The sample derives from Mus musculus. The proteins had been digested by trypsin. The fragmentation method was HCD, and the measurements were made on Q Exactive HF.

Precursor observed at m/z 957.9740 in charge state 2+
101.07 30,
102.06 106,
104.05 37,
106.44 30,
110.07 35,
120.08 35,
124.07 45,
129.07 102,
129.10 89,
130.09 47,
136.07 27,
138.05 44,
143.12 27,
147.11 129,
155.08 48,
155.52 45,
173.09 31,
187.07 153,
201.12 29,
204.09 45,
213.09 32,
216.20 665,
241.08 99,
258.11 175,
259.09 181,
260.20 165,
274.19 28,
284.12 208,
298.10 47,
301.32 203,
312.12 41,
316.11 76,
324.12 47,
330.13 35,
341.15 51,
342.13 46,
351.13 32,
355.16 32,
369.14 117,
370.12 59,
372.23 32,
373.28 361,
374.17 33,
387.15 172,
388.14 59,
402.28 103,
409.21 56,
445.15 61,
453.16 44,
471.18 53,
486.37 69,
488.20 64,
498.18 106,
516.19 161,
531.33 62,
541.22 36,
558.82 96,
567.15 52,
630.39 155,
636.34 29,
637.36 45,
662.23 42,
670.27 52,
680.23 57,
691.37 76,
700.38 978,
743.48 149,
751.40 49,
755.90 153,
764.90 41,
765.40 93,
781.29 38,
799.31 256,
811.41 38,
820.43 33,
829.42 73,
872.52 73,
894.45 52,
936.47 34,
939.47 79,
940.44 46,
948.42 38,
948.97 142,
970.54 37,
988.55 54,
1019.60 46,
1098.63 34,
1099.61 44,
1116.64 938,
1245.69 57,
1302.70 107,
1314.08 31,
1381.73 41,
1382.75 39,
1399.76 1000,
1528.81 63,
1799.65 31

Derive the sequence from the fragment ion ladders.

The precursor ion at m/z 957.9740 carries charge 2+, so its neutral mass is 1913.933 Da.

y series from the C-terminal end, starting value H2O + H+ (19.018):
y1 147.11: +128.09 = K
y3 402.28: +255.17 = a gap, perhaps R + V
y4 531.33: +129.05 = E
y5 630.39: +99.06 = V
y6 743.48: +113.09 = L/I
y7 872.52: +129.04 = E
y8 1019.60: +147.08 = F
y9 1116.64: +97.04 = P
y10 1245.69: +129.05 = E
y11 1302.70: +57.01 = G
y12 1399.76: +97.06 = P
y13 1528.81: +129.05 = E
From the last y ion to the whole peptide (MH+): 386.13 = a gap, not read here

b ions: N-terminus first, starting mass one proton (1.007):
b? 129.07: +128.06 = a gap, perhaps Q, or A + G
b? 258.11: +129.04 = E
b? 387.15: +129.04 = E
b? 516.19: +129.04 = E
b? 670.27: +154.08 = a gap, perhaps G + P
b? 799.31: +129.04 = E

The steps fix (128.06 Da)EEEPGEPFELVE(255.17 Da)K, where a mass stands for residues that they leave open. L stands for leucine or isoleucine, which have the same mass.

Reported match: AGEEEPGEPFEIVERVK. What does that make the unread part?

The gap of 128.06 is AG, calculated 128.059.
The gap of 255.17 is RV, calculated 255.170.
Whole peptide: calculated 1913.937 Da, measured 1913.933.

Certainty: 99%
Fragment ions:
  1399.76 y12
  700.38 y12 2+
  1116.64 y9
  799.31 b8
  284.12 internal EPG
  259.09 internal EE
  258.11 b3
  387.15 b4
  516.19 b5
  630.39 y5
  187.07 internal GE
  755.90 y13-H2O 2+
  743.48 y6
  948.97 parent-H2O 2+
  147.11 y1
  369.14 b4-H2O
  1302.70 y11
  498.18 b5-H2O
  102.06 immonium E
  402.28 y3
  129.07 b2
  241.08 internal EE-H2O
  558.82 y9 2+
  129.10 y1-H2O
  691.37 y12-H2O 2+
  316.11 internal GEE
  829.42 y14 2+
  872.52 y7
  488.20 a5
  1528.81 y13
  531.33 y4
  445.15 internal GEEE
  370.12 internal EEE-H2O
  388.14 internal EEE
  1245.69 y10
  670.27 b7
  155.08 internal PG
  298.10 internal GEE-H2O
  130.09 y1-NH3
  1019.60 y8
  1099.61 y9-NH3
  764.90 y13 2+
  781.29 b8-H2O
  120.08 immonium F
  1098.63 y9-H2O
  374.17 internal EPF
  820.43 y14-H2O 2+
  101.07 a2